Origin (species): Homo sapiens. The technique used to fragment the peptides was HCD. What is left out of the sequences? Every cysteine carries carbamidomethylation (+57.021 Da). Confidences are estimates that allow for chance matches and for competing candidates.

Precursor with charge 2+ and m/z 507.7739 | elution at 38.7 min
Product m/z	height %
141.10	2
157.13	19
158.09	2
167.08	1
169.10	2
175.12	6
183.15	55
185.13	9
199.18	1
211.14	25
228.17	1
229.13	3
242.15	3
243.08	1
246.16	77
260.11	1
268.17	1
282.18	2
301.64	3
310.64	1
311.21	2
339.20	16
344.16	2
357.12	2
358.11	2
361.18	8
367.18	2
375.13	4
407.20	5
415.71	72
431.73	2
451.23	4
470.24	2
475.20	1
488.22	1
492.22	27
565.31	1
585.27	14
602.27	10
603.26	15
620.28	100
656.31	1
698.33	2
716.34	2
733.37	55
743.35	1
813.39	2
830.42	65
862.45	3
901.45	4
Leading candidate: LAPLQMDAR
Posterior probability: 0.99
Modifications: none; Elemental formula: C43H75N13O13S; Monoisotopic mass: 1013.5328 Da; Share of listed intensity explained: 97%; Cleavages seen: 8 of 8; Protein: AT-rich interactive domain-containing protein 3B (ARID3B, Q8IVW6); Protein's organism: Homo sapiens; Residues whose order the peaks leave open: none
Peaks accounted for: y5 (620.28); y2 (246.16); y7(2+) (415.71); y7 (830.42); int(PL-CO) (183.15); y6 (733.37); y4 (492.22); int(PL) (211.14); a2 (157.13); int(PLQ) (339.20); y5-NH3 (603.26); int(PLQMD) (585.27); y5-H2O (602.27); b2 (185.13); y3 (361.18); y1 (175.12); y7-NH3(2+) (407.20); y8 (901.45); y8(2+) (451.23); int(QMD) (375.13); int(LQ) (242.15); y5-H2O(2+) (301.64); y2-NH3 (229.13); int(AP) (169.10); y6(2+) (367.18); int(AP-CO) (141.10); b3 (282.18); y3-NH3 (344.16); y7-NH3 (813.39); y1-NH3 (158.09); y6-NH3 (716.34); int(PLQM) (470.24); int(PLQMDA) (656.31); int(LQMD) (488.22); y4-NH3 (475.20); y5(2+) (310.64); int(QM) (260.11)